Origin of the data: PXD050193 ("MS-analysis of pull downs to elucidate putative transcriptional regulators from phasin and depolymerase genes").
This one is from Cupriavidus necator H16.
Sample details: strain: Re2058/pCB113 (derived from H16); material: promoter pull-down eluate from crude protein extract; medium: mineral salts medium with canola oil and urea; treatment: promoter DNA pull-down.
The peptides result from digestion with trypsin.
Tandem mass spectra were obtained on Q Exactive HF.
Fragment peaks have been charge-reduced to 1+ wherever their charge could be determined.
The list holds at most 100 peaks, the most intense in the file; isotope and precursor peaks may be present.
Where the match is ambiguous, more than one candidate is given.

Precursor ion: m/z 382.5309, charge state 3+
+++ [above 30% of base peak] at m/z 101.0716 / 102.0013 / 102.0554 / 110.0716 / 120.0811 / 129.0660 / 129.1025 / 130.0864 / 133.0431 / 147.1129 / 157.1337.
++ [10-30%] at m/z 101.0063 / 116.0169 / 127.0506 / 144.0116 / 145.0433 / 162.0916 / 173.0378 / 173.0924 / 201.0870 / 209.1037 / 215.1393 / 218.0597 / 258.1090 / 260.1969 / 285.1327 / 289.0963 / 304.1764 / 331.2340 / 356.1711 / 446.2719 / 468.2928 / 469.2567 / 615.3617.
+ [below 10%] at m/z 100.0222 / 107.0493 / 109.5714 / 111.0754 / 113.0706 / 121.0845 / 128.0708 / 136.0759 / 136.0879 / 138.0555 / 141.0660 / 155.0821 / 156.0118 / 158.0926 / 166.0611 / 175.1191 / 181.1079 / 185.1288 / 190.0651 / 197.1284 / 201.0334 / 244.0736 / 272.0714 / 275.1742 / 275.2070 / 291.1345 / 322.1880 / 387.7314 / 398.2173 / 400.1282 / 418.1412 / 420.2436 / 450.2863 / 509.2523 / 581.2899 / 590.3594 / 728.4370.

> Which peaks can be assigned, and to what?
110.0716 imm H, 120.0811 imm F, 129.1025 y1-H2O, 133.0431 a1, 147.1129 y1, 102.0554 imm E, 130.0864 y1-NH3, 129.0660 internal-GA, 101.0716 internal-GA-CO, 157.1337 internal-AL-CO, 615.3617 y5, 209.1037 internal-HA, 173.0924 internal-AE-CO, 356.1711 internal-FHA, 289.0963 b3, 258.1090 internal-GAE, 285.1327 internal-FH, 331.2340 y3, 468.2928 y4, 201.0870 internal-AE, 218.0597 b2, 469.2567 internal-IFHA, 260.1969 y2, 185.1288 internal-AL, 190.0651 a2, 181.1079 internal-HA-CO, 121.0845 imm F iso1, 418.1412 b4, 398.2173 internal-IFH, 400.1282 b4-H2O, 322.1880 internal-HAL, 111.0754 imm H iso1, 420.2436 y7-H2O(2+)

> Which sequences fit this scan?
1. C(+57.02)GAEIFHALK: 0.99

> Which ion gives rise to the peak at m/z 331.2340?
What appears at m/z 331.2340 is y3, namely the last 3 residues (ALK), charge 1+.

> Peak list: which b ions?
b2, b3 and b4.

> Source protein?
Enolase (eno, Q0KCE2), residues 181 to 190.